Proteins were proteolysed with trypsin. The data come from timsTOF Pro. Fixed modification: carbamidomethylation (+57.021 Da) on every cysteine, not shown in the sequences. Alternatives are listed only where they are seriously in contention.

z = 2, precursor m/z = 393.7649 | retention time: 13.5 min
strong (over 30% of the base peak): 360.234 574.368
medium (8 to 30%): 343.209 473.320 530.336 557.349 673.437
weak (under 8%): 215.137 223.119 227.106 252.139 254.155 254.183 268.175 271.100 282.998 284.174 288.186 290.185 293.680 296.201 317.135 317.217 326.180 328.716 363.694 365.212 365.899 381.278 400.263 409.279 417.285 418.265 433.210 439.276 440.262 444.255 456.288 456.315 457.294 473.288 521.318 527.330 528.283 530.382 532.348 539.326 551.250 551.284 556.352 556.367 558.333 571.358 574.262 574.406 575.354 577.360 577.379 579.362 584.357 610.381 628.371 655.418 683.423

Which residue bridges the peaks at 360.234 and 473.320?
The residue matching the gap of 113.086 is leucine or isoleucine (L/I), residue mass 113.084.

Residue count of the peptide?
Peptide length = 7 residues.

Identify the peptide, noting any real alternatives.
{"LVTLGKR": 0.98}

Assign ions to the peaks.
internal TL at 215.137 | b3-H2O at 296.201 | y3-NH3 at 343.209 | y3 at 360.234 | b4-H2O at 409.279 | y4-NH3 at 456.288 | y4 at 473.320 | y5-H2O at 556.352 | y5-NH3 at 557.349 | y5 at 574.368 | y6-H2O at 655.418 | y6 at 673.437

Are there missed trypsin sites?
The sequence shows 1: after K6.

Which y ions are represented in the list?
y3, y4, y5 and y6.